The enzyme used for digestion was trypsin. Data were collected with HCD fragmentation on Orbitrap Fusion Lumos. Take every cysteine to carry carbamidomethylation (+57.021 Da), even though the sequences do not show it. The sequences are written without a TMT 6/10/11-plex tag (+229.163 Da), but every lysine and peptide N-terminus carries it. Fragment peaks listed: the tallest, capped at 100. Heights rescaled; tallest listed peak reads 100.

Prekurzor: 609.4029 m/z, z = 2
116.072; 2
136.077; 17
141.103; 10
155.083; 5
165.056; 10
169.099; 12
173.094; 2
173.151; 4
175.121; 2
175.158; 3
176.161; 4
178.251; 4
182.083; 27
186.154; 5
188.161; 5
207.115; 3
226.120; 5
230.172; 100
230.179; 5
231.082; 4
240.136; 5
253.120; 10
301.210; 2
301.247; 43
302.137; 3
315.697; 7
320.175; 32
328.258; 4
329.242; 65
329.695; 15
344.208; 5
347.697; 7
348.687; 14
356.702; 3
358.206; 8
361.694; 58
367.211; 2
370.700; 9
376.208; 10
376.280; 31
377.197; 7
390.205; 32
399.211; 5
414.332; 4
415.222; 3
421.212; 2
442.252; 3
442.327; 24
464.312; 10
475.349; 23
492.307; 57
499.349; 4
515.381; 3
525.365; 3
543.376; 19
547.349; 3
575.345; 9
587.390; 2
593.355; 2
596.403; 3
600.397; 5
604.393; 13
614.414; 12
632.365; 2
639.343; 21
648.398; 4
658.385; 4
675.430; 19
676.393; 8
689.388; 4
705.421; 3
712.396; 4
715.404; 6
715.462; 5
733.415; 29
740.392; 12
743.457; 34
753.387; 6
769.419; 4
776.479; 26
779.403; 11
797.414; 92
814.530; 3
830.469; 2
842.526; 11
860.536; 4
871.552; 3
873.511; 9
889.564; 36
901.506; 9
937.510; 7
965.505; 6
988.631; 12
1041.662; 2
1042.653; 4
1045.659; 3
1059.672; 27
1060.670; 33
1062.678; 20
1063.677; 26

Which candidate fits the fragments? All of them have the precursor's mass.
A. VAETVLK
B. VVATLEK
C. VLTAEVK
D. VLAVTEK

Select C (VLTAEVK). Counting the matched b and y ions gives 4 for A, 6 for B, 12 for C and 7 for D.

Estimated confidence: 99%
Peak identities: 376.280 = y1; 475.349 = y2; 604.393 = y3; 675.430 = y4; 776.479 = y5; 889.564 = y6; 329.242 = b1; 442.327 = b2; 543.376 = b3; 614.414 = b4; 743.457 = b5; 842.526 = b6; 871.552 = y6-H2O; 525.365 = b3-H2O; 596.403 = b4-H2O; 301.247 = a1; 414.332 = a2; 515.381 = a3; 715.462 = a5; 814.530 = a6; 600.397 = parent-H2O++; 302.137 = int(TAE); 415.222 = int(LTAE); 230.172 = whole tag